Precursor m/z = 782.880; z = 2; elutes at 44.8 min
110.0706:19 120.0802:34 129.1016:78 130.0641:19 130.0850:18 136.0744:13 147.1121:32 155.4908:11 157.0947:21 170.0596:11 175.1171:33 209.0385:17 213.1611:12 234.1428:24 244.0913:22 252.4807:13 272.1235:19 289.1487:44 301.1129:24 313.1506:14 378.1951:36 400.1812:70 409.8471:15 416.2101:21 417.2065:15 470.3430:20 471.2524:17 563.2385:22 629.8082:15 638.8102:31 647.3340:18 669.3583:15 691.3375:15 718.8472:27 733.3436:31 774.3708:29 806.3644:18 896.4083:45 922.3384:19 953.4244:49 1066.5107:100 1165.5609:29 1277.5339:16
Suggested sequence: VGDQVLFDKYSGSK and a sodium ion in place of a proton (+21.982 Da), position not fixed by the fragments (0.90)
Protein's organism: Nitrospira moscoviensis | Measured neutral mass: 1563.745 Da
Identified fragments:
147.11 y1
234.14 y2
378.20 y4
669.36 y6
806.36 y7
953.42 y8
1066.51 y9
647.33 y11++
733.34 y13++
157.09 b2
272.12 b3
400.18 b4
896.41 b8
130.09 y1-NH3
638.81 y11-NH3++
129.10 a2
774.37 precursor-NH3++
244.09 int. DQ
301.11 int. GDQ
120.08 imm(F)
136.07 imm(Y)

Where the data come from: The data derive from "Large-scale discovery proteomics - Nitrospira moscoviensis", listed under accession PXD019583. Origin (species): Nitrospira moscoviensis. Sample conditions: run type: fraction series; strain: M-1; genome: NZ_CP011801.1; material: cells; medium: NOB mineral salts medium with nitrite; setting: membrane bioreactor, steady state; extract: soluble protein fraction, high pH reversed-phase fractionated; fraction: high pH fraction 4. Proteins were cut into peptides with trypsin. The measurements were made on Q Exactive.